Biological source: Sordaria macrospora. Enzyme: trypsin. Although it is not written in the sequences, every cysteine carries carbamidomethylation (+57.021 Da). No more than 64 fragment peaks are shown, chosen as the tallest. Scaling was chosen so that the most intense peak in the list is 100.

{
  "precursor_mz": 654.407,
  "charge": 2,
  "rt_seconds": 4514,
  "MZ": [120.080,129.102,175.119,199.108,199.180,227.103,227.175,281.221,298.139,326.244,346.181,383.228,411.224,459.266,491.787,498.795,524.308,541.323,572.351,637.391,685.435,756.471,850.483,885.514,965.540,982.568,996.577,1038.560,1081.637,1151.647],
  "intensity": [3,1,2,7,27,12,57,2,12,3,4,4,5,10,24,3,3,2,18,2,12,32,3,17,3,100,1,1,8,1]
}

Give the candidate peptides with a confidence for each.
LLVPEAIILNGR (prob. 0.99)

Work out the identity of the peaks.
175.119,y1
199.108,int(PE-CO)
199.180,a2
227.103,int(PE)
227.175,b2
298.139,int(PEA)
326.244,b3
346.181,y3
411.224,int(PEAI)
459.266,y4
491.787,y9++
524.308,int(PEAII)
541.323,y10++
572.351,y5
637.391,int(PEAIIL)
685.435,y6
756.471,y7
885.514,y8
965.540,y9-NH3
982.568,y9
1081.637,y10

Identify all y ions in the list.
y1, y3, y4, y5, y6, y7, y8, y9 and y10.

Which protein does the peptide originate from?
CNH domain-containing protein (SMACR_04462, A0A8S9A021), residues 1059 to 1070.

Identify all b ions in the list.
b2 and b3.